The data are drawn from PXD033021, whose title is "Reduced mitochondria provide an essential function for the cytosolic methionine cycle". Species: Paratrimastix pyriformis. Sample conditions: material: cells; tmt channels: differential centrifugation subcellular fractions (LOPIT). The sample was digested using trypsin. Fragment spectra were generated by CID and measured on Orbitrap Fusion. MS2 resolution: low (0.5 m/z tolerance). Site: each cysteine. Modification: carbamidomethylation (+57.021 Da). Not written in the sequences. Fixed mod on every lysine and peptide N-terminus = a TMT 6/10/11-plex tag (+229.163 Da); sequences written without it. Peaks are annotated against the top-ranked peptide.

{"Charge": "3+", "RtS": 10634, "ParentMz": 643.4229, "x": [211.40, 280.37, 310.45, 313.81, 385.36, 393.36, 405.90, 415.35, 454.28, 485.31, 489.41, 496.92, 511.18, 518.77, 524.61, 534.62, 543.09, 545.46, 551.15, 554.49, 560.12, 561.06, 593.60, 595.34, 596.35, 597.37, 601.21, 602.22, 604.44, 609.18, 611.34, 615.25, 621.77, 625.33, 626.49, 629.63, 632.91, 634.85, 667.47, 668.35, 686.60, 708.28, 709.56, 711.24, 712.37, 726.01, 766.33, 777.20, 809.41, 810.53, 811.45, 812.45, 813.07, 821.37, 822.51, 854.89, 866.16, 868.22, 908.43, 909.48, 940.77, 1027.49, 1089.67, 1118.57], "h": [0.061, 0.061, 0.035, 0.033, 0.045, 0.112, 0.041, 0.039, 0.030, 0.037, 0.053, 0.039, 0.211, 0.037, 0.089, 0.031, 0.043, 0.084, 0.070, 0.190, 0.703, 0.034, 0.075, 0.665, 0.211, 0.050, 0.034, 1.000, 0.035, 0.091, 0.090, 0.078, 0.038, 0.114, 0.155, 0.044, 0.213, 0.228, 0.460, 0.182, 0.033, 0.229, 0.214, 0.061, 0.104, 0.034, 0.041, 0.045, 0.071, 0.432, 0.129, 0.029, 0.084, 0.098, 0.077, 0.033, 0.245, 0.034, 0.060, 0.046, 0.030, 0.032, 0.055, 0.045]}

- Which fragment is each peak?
  385.36 y3 | 595.34 y5 | 708.28 y6 | 821.37 y7 | 908.43 y8 | 1118.57 y10 | 560.12 y10(2+) | 609.18 y11(2+) | 711.24 b5 | 810.53 b6 | 554.49 b9(2+) | 611.34 b10(2+) | 667.47 b11(2+) | 545.46 b9-H2O(2+) | 602.22 b10-H2O(2+) | 511.18 y9(2+) or b8(2+) | 596.35 y5 M+1 | 811.45 b6 M+1

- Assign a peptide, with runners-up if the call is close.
  AISPIVPLSIIPLPLR
How sure: 0.99

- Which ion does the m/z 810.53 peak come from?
  That peak, m/z 810.53, is b6: the first 6 residues (AISPIV), charge 1+.